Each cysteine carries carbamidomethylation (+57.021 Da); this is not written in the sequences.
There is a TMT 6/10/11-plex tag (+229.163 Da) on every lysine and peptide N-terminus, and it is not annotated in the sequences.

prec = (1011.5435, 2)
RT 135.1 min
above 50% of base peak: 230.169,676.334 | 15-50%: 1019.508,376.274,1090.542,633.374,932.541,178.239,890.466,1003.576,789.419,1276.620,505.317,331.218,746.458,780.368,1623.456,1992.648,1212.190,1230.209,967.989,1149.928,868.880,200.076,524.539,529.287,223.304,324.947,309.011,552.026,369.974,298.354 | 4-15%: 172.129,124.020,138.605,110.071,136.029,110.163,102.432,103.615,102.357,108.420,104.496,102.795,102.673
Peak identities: 376.274 = y1 +K | 505.317 = y2 +E | 633.374 = y3 +Q | 746.458 = y4 +L | 932.541 = y5 +W | 1003.576 = y6 +A | 331.218 = b1 +T | 676.334 = b4 +TED | 789.419 = b5 +L | 890.466 = b6 +T | 1019.508 = b7 +E | 1090.542 = b8 +A | 1276.620 = b9 +W | 230.169 = intact tag
Candidate: TTEDLTEAWLQEK
Chance of being right: 0.99
Modifications: only the fixed ones; Precursor mass error: +0.1 ppm; Matched intensity: 56%; Bond coverage: 10 of 12; Protein: ADF-H domain-containing protein (POLR2E, A0ABI7X4Z5); Protein's organism: Felis catus; Order not fixed by the main ion series: T2-D4

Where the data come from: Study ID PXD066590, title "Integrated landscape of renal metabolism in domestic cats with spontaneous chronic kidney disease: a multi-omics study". Sampled organism(s): Felis catus. Experimental condition: material: kidney cortex. The sample was digested using trypsin. Instrument of acquisition: Orbitrap Fusion Lumos.